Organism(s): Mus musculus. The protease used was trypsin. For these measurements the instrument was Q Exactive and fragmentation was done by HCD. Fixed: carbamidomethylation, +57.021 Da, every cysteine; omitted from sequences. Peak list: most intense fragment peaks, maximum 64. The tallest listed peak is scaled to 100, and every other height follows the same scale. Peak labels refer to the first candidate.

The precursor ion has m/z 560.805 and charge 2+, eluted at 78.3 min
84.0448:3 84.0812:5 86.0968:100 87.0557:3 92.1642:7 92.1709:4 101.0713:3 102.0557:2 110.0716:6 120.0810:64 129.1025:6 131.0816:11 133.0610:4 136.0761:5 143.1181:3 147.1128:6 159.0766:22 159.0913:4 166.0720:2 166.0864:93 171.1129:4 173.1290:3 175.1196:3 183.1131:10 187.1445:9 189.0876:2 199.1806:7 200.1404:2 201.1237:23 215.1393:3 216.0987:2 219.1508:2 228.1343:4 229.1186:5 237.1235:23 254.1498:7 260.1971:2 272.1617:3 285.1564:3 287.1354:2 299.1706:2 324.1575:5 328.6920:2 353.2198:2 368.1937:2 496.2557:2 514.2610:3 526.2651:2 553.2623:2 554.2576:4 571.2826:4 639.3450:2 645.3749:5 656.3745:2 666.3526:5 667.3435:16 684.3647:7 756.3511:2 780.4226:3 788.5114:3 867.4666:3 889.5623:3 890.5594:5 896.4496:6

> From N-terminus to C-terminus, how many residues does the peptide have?
Residues: 11.

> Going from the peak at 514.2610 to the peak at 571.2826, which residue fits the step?
The residue mass of glycine (G) is 57.0215, which matches the gap of 57.0216.

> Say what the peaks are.
166.09 y1 +F, 237.12 y2 +A, 324.16 y3 +S, 171.11 b2 +LG, 285.16 b3 +N, 514.26 b5 +TQ, 571.28 b6 +G, 684.36 b7 +I, 368.19 b4-H2O, 496.26 b5-H2O, 554.26 b6-NH3, 666.35 b7-H2O, 667.34 b7-NH3, 780.42 b8-NH3, 867.47 b9-NH3, 143.12 a2, 656.37 a7, 131.08 internal-SA-CO, 159.08 internal-SA, 173.13 internal-IS-CO, 183.11 internal-IS-H2O, 201.12 internal-IS, 216.10 internal-NT, 254.15 internal-ISA-H2O, 272.16 internal-ISA, 287.14 internal-TQG, 299.17 internal-QGI, 84.04 Imm-Q-NH3, 86.10 Imm-L/I, 87.06 Imm-N, 101.07 Imm-Q, 120.08 Imm-F

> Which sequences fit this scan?
* LGNTQGIISAF (99%)

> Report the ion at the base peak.
The peak at m/z 86.0968 is assigned to Imm-L/I, which represents the immonium ion of leucine or isoleucine.